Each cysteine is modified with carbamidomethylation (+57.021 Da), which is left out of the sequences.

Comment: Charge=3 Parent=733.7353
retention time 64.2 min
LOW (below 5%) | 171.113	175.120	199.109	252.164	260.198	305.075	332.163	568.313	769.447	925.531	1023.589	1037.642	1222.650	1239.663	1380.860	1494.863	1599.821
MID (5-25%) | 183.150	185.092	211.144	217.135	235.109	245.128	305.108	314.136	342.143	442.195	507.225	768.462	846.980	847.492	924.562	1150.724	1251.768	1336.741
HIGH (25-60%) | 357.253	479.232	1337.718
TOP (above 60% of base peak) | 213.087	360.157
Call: FPDFPTDQTIIRPLSNPIK (near certain)
Calculated monoisotopic mass: 2198.1736 Da
Explained intensity: 77%
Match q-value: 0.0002
From protein: dihydroxy-acid dehydratase (SMACR_02748, A0A8S9A2C2)
Location: 393-411
Organism: Sordaria macrospora
Stretches of unproven order: F1-P2, P5-T6, D7-Q8, P13-N16, I18-K19
Peak assignments: 260.198 y2; 357.253 y3; 768.462 y7; 924.562 y8; 1037.642 y9; 1150.724 y10; 1251.768 y11; 1494.863 y13; 846.980 y15^2; 245.128 b2; 360.157 b3; 507.225 b4; 342.143 b3-H2O; 217.135 a2; 332.163 a3; 479.232 a4; 171.113 int. PT-CO; 183.150 int. PL-CO; 185.092 int. PD-CO; 199.109 int. PT; 211.144 int. PL; 213.087 int. PD; 314.136 int. PTD; 442.195 int. PTDQ

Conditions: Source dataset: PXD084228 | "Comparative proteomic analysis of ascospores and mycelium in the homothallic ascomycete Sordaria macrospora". This sample is of Sordaria macrospora origin. Experimental condition: genotype: wild type; medium: SWG medium. Proteolysis: trypsin. Acquisition: HCD on Q Exactive HF.